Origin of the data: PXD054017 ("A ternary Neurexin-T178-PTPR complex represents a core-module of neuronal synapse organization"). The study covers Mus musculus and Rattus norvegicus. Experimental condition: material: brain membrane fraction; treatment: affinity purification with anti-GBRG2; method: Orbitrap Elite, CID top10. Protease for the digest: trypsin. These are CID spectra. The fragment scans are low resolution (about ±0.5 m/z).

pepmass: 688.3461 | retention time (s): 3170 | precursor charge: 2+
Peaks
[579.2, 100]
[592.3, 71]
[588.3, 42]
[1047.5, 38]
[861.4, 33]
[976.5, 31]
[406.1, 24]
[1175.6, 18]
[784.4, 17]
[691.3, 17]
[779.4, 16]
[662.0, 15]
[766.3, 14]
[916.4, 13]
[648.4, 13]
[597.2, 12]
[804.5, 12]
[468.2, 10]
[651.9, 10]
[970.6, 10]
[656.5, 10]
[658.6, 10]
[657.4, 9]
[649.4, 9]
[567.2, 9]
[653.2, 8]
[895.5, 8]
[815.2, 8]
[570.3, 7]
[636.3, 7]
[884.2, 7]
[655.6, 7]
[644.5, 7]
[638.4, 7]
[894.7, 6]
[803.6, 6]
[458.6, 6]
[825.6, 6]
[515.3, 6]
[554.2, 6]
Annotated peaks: 406.1 is y(4), 515.3 is b(5), 554.2 is b(6)-H2O, 579.2 is y(11)-H2O++, 588.3 is y(11)++, 592.3 is y(5), 691.3 is y(6), 766.3 is b(8)-H2O, 784.4 is b(8), 804.5 is y(7), 861.4 is y(8), 970.6 is b(9), 976.5 is y(9), 1047.5 is y(10), 1175.6 is y(11)
Peptide call: SIQADGLVWGSS[Formyl]K (0.45); SIQADGLVWGS[Formyl]SK (0.45)
Too few site-determining ions to place the modification firmly.
Observed mass: 1374.678 Da